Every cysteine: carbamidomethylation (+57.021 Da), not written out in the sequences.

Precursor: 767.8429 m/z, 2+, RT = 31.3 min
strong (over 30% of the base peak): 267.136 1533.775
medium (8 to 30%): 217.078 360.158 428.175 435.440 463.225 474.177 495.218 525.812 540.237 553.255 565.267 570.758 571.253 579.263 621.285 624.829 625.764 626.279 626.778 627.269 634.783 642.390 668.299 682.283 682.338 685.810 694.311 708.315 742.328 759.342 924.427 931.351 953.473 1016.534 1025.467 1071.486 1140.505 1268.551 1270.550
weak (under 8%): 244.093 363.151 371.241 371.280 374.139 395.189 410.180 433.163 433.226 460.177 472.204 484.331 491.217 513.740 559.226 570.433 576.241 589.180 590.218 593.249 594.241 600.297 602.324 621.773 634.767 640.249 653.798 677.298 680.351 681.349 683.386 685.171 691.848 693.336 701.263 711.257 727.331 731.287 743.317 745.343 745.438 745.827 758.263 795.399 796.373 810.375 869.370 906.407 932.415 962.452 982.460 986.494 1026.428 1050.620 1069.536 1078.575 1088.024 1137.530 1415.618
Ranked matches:
#1 VRDFYNETDQFT (uncertain)
Neutral mass: 1533.671 Da
Assigned peaks:
y2: 267.14
y3: 395.19
b9^2: 570.76
y5-18: 593.25
y5-17: 594.24
b10-18^2: 625.76
b10-17^2: 626.28
b10-17^2 M+1: 626.78
b10^2: 634.78
b11^2: 708.32
precursor-17^2: 759.34
b7-18: 906.41
b7: 924.43
b8: 1025.47
b9: 1140.51
b10: 1268.55
b11: 1415.62

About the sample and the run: Organism: Caulobacter vibrioides NA1000. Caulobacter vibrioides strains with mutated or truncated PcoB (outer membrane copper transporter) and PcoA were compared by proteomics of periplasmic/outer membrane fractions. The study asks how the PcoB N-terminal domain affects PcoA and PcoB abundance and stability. Experimental condition: strain: NA1000; medium: PYE. enzyme=trypsin. Data were collected on timsTOF Pro.